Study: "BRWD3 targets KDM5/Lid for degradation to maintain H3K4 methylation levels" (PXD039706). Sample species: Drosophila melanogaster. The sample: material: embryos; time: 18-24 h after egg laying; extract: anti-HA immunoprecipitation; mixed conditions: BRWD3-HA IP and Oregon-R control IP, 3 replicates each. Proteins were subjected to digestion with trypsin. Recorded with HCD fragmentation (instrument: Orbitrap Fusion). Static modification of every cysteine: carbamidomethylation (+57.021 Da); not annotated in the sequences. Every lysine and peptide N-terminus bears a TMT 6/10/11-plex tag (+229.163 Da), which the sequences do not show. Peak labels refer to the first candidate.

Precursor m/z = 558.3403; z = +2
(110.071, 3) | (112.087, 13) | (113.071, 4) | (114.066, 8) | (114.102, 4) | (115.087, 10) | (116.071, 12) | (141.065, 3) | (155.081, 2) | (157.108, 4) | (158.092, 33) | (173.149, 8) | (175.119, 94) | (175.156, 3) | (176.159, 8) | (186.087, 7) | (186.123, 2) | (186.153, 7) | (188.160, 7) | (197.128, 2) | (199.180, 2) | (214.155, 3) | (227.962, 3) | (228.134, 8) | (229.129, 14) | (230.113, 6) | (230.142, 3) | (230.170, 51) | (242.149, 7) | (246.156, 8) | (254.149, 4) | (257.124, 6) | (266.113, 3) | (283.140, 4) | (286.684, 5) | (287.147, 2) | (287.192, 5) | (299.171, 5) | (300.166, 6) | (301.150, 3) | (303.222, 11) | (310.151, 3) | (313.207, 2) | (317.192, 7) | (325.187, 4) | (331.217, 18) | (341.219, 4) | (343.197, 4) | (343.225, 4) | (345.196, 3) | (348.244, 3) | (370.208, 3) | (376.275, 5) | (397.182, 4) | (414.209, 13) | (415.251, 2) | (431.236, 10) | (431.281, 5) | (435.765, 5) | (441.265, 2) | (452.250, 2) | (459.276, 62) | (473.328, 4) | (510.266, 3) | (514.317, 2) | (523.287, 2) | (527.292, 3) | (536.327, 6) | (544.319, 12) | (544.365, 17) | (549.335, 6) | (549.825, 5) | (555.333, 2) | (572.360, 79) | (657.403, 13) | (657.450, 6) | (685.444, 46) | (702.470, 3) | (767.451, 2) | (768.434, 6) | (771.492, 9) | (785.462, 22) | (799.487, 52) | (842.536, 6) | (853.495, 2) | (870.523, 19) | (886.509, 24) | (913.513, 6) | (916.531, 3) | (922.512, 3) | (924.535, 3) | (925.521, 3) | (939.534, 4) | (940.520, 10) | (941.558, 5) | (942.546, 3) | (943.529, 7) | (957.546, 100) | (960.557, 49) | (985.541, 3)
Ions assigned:
  175.119 y1
  572.360 b3
  459.276 b2
  799.487 b5
  230.170 tag ion
  685.444 b4
  158.092 y1-17
  785.462 y7
  870.523 b6
  331.217 b1
  544.365 a3
  229.129 y2-17
  112.087 immonium R-17
  657.403 y6
  414.209 y4-17
  544.319 y5
  303.222 a1
  431.236 y4
  771.492 a5
  228.134 int. LN
  246.156 y2
  186.087 int. NA
  317.192 y3
  242.149 int. QL
  549.335 precursor-18^2+
  657.450 a4
  768.434 y7-17
  300.166 y3-17
  257.124 int. NAA
  431.281 a2
  299.171 int. LNA
  549.825 precursor-17^2+
  941.558 b7
  157.108 y1-18
  341.219 int. LLN
  214.155 int. QL-28
  370.208 int. LNAA
  527.292 y5-17
  924.535 b7-17
  441.265 b2-18
  555.333 b3-17
  853.495 b6-17
Top candidate: TQLLNAAR, probability 99%
PTMs: only the fixed ones; Theoretical neutral mass: 1114.6661 Da; Share of listed intensity explained: 63%; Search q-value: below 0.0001; Source protein: Rootletin, isoform D (Root, Q9VCD1); Position in protein: 947-954; Taxon: Drosophila melanogaster; Residues whose order the peaks leave open: none